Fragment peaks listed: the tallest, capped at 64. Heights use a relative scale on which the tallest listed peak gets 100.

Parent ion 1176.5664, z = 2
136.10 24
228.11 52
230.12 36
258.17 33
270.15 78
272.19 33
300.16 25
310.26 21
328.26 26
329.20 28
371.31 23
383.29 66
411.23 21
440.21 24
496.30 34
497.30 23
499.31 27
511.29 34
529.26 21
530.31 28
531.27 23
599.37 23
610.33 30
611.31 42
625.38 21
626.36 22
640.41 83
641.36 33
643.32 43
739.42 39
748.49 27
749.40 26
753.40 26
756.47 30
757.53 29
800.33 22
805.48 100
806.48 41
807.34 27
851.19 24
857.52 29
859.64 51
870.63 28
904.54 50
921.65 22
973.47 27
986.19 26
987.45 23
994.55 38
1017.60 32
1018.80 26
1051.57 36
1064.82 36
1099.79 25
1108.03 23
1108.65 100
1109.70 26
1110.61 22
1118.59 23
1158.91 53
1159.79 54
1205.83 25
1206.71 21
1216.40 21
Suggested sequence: [Formyl]-QLLQELQESFGGPTGEHNSPR
Certainty: 90%
Modifications: formylation on the N-terminus
Molecular formula: C100H154N30O36
Calculated mass: 2351.1142 Da
Mass error: +1.7 ppm
Explained intensity: 29%
Backbone bonds with an ion: 11 of 20
Measured neutral mass: 2351.118 Da
Residues whose order the peaks leave open: Q1-L2, Q7-F10, P13-G15, H17-S19, P20-R21
Assignments: [(1108.65, "y11"), (640.41, "b5"), (270.15, "b2"), (383.29, "b3"), (739.42, "y6"), (994.55, "y9"), (1051.57, "y10"), (511.29, "b4"), (272.19, "y2"), (641.36, "b5+i"), (610.33, "y5"), (1109.70, "y11+i"), (753.40, "b6"), (921.65, "y17(2+)")]

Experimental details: The peptides come from proteins digested with trypsin. Acquisition details: instrument Orbitrap Fusion, fragmentation HCD. Fragment tolerance: 0.5 m/z.